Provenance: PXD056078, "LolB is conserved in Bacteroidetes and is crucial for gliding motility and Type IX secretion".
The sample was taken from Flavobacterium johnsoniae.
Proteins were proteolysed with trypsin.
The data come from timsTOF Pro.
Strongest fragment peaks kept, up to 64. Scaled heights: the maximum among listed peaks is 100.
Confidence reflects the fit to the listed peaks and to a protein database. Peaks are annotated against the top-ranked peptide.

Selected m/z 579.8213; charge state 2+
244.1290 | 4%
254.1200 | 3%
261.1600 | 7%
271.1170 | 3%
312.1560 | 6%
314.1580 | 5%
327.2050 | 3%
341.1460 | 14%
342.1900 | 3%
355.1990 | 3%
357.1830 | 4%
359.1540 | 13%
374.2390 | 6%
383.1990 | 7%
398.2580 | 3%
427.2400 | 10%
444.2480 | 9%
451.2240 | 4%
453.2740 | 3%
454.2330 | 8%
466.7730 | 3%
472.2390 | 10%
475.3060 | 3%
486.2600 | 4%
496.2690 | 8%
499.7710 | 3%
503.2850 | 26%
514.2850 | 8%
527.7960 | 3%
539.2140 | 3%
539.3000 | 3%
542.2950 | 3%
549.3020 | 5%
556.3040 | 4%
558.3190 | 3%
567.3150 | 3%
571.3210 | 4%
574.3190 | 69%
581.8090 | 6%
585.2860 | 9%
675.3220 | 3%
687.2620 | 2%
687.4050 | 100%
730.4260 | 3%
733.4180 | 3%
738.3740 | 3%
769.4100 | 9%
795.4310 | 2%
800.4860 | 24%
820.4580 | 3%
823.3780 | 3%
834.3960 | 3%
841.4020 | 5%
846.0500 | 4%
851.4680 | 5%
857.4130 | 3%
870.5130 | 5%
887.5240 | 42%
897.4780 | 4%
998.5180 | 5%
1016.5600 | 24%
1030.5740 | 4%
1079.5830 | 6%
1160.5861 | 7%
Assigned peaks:
mz,ion
687.4050,y6
574.3190,y5
887.5240,y8
503.2850,y4
1016.5600,y9
800.4860,y7
341.1460,b4-H2O
359.1540,b4
472.2390,b5
444.2480,a5
454.2330,b5-H2O
261.1600,y2
374.2390,y3
486.2600,y4-NH3
244.1290,a3
556.3040,y5-H2O
499.7710,y9-H2O^2+
567.3150,b6-H2O
Peptide: AAESIIAELNK
Posterior probability: 0.99
Modifications: none | Chemical formula: C50H87N13O18 | Precursor error: -1.0 ppm | Share of listed intensity explained: 65% | Bond coverage: 8 of 10 | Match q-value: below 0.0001 | Source protein: Peptide methionine sulfoxide reductase MsrA (msrA, A5FNB2) | Species: Flavobacterium johnsoniae | Neutral mass: 1157.628 Da | Residues the ladder does not order: N10-K11